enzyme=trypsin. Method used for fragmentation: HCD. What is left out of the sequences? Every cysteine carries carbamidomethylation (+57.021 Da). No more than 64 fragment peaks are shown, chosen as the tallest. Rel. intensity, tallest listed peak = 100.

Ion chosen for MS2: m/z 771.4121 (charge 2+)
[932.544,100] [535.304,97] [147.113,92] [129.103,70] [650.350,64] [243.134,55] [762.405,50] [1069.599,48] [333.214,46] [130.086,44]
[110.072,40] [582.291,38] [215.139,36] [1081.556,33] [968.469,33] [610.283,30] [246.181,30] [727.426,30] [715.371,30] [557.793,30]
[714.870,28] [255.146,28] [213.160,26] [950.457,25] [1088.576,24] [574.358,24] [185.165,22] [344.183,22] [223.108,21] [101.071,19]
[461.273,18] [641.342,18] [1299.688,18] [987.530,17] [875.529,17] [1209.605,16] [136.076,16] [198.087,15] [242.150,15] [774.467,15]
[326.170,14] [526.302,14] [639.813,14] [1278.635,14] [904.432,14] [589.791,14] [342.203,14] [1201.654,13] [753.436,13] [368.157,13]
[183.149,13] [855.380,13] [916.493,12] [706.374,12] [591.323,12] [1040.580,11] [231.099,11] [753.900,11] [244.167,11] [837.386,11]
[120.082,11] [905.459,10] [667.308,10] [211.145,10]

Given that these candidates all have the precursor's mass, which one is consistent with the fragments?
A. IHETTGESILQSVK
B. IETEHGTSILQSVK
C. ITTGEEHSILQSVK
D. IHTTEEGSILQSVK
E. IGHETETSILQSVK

Candidate B. In terms of matched b and y ions, the counts are 12 for A, 21 for B, 13 for C, 12 for D and 13 for E.

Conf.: 0.99
Interpreted peaks:
- 101.071: Imm-Q
- 110.072: Imm-H
- 129.103: y1-H2O
- 130.086: y1-NH3
- 147.113: y1
- 215.139: a2
- 231.099: int. ET
- 242.150: int. LQ
- 243.134: b2
- 246.181: y2
- 326.170: b3-H2O
- 333.214: y3
- 344.183: b3
- 368.157: int. TEH
- 461.273: y4
- 526.302: y10-H2O++
- 535.304: y10++
- 574.358: y5
- 582.291: a5
- 610.283: b5
- 639.813: b12-H2O++
- 641.342: y12-H2O++
- 650.350: y12++
- 667.308: b6
- 714.870: y13++
- 715.371: y13++ M+1
- 762.405: prec-H2O++
- 774.467: y7
- 837.386: b8-H2O
- 855.380: b8
- 875.529: y8
- 932.544: y9
- 950.457: b9-H2O
- 968.469: b9
- 1069.599: y10
- 1081.556: b10
- 1209.605: b11
- 1278.635: b12-H2O
- 1299.688: y12